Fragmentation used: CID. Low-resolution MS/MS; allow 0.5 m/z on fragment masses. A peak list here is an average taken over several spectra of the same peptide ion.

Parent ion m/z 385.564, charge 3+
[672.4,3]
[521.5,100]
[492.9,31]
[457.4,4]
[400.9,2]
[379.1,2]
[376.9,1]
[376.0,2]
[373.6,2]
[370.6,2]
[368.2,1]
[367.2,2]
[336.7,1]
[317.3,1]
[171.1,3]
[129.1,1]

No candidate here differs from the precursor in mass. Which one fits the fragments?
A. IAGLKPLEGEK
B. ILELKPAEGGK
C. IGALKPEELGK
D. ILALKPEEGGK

(C)
How many b and y ions match? 5 for A, 1 for B, 8 for C and 1 for D.

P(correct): 99%
Peak assignments:
521.5 → y10²⁺
492.9 → y9²⁺
457.4 → y8²⁺
672.4 → y6
171.1 → b2
400.9 → y7²⁺
317.3 → y3